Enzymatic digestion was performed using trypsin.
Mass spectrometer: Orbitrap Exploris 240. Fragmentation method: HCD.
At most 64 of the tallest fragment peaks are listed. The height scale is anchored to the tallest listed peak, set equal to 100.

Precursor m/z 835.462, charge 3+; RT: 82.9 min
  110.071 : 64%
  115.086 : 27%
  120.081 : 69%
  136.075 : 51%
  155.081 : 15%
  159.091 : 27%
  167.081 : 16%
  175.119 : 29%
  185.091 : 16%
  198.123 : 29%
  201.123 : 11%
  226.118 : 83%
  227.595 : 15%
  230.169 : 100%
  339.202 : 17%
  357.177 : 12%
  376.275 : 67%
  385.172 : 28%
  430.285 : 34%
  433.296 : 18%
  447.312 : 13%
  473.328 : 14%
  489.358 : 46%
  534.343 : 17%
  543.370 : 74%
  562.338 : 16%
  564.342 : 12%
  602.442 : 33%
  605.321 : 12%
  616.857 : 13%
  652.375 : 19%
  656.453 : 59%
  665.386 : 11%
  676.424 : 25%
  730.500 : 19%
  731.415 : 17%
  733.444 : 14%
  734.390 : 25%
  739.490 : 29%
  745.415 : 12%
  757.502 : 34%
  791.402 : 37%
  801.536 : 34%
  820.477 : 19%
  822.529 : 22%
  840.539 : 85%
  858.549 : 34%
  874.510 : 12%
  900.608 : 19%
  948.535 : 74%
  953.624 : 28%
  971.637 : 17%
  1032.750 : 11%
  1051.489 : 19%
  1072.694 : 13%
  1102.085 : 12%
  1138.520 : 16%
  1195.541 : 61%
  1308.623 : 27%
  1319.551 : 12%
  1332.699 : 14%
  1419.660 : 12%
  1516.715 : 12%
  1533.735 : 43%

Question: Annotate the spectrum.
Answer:
imm W: 159.091
y1+: 175.119
whole tag: 230.169
int IPQ: 339.202
b2+: 430.285
b3+: 543.370
y5+: 605.321
b4+: 656.453
b5-H2O+: 739.490
b5+: 757.502
y6+: 791.402
b6-H2O+: 840.539
b6+: 858.549
b7-H2O+: 953.624
b7+: 971.637
y8+: 1051.489
y9+: 1138.520
y10+: 1195.541
y11+: 1308.623
y12-NH3+: 1419.660
y13-NH3+: 1516.715
y13+: 1533.735

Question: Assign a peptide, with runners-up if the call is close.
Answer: (+229.16)-SLLLTTIPQIGSMEWSETLR
Certainty: 99%
Close rivals: -

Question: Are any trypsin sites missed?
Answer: No, none.

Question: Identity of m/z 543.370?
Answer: m/z 543.370 corresponds to b3+, i.e. the first 3 residues (SLL), charge 1+.

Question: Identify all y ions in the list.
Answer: y1, y5, y6, y8, y9, y10, y11 and y13.

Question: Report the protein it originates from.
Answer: S-methyl-5'-thioadenosine phosphorylase (Mtap, Q9CQ65), residues 249 to 268.